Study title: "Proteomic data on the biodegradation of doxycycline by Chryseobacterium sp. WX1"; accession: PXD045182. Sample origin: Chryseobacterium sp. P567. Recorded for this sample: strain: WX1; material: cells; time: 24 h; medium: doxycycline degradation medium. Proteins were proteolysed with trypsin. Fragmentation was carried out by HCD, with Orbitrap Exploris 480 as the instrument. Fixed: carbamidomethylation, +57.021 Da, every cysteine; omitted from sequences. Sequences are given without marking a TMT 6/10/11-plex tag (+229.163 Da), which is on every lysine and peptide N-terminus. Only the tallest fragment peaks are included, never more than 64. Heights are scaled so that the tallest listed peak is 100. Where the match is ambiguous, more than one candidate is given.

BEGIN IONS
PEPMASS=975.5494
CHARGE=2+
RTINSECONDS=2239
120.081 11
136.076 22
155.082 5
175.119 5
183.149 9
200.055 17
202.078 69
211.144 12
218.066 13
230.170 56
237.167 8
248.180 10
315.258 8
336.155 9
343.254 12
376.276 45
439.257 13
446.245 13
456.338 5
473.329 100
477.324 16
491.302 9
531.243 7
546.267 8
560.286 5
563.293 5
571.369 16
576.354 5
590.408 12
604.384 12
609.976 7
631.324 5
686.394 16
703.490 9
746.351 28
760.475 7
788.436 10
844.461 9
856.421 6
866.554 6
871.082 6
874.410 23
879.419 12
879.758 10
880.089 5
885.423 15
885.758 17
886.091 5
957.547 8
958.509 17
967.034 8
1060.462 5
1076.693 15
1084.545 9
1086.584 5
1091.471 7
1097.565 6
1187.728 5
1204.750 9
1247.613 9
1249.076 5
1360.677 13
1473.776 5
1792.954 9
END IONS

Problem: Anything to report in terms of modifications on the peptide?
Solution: Nope.

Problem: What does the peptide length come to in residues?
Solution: It has 13 residues.

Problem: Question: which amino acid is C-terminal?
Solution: Residue: lysine (K).

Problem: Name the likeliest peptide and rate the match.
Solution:
1) TDNADQPLYLITK (prob. 0.99)

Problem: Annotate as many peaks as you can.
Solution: imm(Y) 136.08; intact tag 230.17; y1 376.28; b2 446.25; y2 477.32; b3 560.29; y3 590.41; b4 631.32; y4 703.49; b5 746.35; y5 866.55; b6 874.41; prec-NH3^2+ 967.03; y7 1076.69; b8 1084.55; y8-NH3 1187.73; y8 1204.75; b9 1247.61; b11 1473.78

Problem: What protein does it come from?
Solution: Membrane protein insertase YidC (yidC, A0A411DKB3, Chryseobacterium indologenes), residues 106 to 118.

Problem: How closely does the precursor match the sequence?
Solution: Theory gives m/z 975.5510; the error is then -1.7 ppm.